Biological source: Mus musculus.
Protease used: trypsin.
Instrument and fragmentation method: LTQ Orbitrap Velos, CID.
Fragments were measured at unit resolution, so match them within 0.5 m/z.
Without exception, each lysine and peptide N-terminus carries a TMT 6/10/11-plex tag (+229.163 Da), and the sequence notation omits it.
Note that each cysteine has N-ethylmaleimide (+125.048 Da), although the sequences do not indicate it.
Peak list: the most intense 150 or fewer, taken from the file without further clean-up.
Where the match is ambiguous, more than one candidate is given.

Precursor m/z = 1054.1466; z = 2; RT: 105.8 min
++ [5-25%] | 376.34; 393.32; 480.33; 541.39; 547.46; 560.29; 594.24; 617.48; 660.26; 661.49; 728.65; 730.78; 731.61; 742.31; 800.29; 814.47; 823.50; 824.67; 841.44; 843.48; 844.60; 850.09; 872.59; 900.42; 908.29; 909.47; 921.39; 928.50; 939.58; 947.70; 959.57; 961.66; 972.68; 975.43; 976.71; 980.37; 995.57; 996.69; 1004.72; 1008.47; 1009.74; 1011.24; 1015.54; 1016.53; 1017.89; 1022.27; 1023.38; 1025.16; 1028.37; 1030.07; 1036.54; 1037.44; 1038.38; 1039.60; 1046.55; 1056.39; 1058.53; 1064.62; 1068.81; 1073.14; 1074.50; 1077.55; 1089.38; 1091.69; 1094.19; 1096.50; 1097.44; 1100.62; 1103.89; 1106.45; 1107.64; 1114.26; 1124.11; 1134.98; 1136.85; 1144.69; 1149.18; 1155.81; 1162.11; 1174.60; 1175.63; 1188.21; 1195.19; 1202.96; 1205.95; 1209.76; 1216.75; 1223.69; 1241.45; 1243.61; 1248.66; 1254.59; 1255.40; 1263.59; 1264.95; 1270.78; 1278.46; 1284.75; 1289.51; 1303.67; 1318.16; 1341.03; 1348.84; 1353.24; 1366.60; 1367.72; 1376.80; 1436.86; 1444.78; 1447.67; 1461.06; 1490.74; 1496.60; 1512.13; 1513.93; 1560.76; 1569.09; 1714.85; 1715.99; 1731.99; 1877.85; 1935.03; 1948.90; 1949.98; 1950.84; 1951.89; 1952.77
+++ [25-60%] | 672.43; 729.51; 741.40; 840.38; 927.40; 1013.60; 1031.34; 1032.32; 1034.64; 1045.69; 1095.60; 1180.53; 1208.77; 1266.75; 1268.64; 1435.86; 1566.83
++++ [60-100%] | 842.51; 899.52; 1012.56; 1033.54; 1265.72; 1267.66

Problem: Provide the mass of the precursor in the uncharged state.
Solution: First m/z − 1.00728, then × 2: 2106.279 Da.

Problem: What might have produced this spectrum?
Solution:
1. PTIMGIGPVPAINGALK | 0.99

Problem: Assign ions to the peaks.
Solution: y8 (1012.56) | y11 (1265.72) | b6 (842.51) | b7 (899.52) | b9 (1095.60) | y10 (1208.77) | y14 (1566.83) | b5 (729.51) | y13 (1435.86) | b4 (672.43) | y8 isotope (1013.60) | y11 isotope (1266.75) | y15++ (840.38) | b12 (1376.80) | b6 isotope (843.48) | b3 (541.39) | b7 isotope (900.42) | b10-H2O (1174.60) | b16 (1731.99) | a6 (814.47) | b8 (996.69) | y1 (376.34) | y13 isotope (1436.86) | a12 (1348.84) | b9 isotope (1096.50) | y10 isotope (1209.76) | y3 (560.29) | y8-NH3 (995.57) | y4 (617.48) | y11-NH3 (1248.66) | b9-H2O (1077.55) | b13 (1490.74) | b16-NH3 (1714.85)

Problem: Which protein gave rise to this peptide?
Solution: 3-ketoacyl-CoA thiolase, mitochondrial (Acaa2, Q8BWT1), residues 289 to 305.

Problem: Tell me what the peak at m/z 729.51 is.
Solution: m/z 729.51 is due to b5, that is, the first 5 residues (PTIMG), charge 1+.